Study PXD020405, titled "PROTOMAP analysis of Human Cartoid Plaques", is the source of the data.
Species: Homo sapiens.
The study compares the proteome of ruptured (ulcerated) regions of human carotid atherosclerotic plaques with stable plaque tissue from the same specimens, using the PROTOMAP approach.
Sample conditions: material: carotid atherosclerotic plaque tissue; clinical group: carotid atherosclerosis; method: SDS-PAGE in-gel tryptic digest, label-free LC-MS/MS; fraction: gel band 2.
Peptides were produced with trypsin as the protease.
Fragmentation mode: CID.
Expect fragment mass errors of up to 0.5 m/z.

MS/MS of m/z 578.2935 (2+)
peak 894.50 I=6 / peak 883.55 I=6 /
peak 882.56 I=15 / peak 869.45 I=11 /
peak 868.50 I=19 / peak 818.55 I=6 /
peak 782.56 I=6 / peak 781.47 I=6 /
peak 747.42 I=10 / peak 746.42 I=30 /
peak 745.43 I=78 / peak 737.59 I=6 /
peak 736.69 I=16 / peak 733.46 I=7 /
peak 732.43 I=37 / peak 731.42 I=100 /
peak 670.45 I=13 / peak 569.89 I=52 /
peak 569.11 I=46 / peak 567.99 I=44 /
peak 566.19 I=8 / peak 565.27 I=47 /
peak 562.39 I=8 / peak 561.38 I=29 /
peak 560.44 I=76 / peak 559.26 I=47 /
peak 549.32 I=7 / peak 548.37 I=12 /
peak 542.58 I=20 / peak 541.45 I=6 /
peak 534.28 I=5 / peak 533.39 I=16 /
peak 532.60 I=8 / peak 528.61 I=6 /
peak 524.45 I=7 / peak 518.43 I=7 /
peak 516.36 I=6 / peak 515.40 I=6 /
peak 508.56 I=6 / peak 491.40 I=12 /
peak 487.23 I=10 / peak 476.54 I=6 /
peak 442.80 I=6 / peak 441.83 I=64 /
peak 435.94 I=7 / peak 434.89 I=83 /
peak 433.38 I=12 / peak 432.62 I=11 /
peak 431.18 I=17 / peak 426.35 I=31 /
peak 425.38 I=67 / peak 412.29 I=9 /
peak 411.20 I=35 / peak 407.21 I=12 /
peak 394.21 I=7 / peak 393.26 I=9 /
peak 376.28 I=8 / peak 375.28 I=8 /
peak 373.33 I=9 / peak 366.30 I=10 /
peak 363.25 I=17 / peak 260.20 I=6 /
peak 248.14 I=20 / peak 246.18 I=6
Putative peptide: C(pam)LHPC(cam)VISR [about even]
Peak assignments: y(3) (375.28); y(6) (731.42); y(6)^2+ (366.30); y(7) (868.50); y(7)^2+ (434.89); b(3) (425.38); b(6) (781.47); b(7) (894.50); b(3)-H2O (407.21); a(2) (260.20); y(8)^2+ or b(8)^2+ (491.40); precursor-H2O^2+ (569.11); y(6) iso1 (732.43); y(7) iso1 (869.45)